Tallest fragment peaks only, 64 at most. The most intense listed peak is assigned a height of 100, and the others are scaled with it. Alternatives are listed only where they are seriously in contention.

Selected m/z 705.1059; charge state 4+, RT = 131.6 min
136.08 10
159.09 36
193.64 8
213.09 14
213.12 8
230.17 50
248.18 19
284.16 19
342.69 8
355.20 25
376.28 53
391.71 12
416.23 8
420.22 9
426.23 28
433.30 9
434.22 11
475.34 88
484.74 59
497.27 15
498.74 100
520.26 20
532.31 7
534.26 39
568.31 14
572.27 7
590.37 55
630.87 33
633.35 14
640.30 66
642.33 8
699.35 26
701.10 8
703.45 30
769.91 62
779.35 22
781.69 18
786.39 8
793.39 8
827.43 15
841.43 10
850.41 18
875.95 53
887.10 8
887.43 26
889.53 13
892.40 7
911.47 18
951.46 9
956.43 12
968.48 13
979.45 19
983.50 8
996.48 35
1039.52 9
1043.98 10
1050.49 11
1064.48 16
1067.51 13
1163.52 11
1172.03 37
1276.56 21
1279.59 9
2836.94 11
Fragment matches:
- y1 +K[TMT6plex], 376.28
- y2 +V, 475.34
- y3 +D, 590.37
- y4 +L, 703.45
- y5 +W, 889.53
- y8^2 +RSQ, 630.87
- y10^2 +YD, 769.91
- y11^2 +D, 827.43
- y12^2 +P, 875.95
- y13^2 +A, 911.47
- b1^2 +[TMT6plex]-R, 193.64
- b5^2, 434.22
- b6 +E, 996.48
- b6^2, 498.74
- b7 +A, 1067.51
- b7^2, 534.26
- b9 +PD, 1279.59
- b9^2, 640.30
- b11^2 +YD, 779.35
- b17^2, 1172.03
- b17^3, 781.69
- b2-17, 532.31
- b3-17, 633.35
- b4-17, 793.39
- b5-17, 850.41
- b6-17, 979.45
- b7-17, 1050.49
- b13-17^2, 892.40
- b14-17^2, 956.43
- b17-17^2, 1163.52
- a6, 968.48
- a7, 1039.52
- int(PD), 213.09
- Y immonium, 136.08
- W immonium, 159.09
- whole tag, 230.17
Peptide call: [TMT6plex]-RYTC[Carbamidomethyl]GEAPDYDRSQWLDVK[TMT6plex], 99%
Modifications: a TMT 6/10/11-plex tag on the N-terminus, carbamidomethylation on C4 and a TMT 6/10/11-plex tag on K19
Precursor error: -0.4 ppm
Backbone bonds with an ion: 12 of 18
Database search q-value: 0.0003
Measured neutral mass: 2816.394 Da

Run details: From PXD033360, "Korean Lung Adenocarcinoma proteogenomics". In terms of species, the sample is from Homo sapiens. Sample conditions: material: lung tissue; clinical group: never-smoker lung adenocarcinoma without EGFR or ALK alteration; extract: tryptic peptides, high-pH reversed-phase fraction, global proteome; fraction: 11. The protease used was trypsin. Spectra were acquired by HCD fragmentation; the instrument was Q Exactive.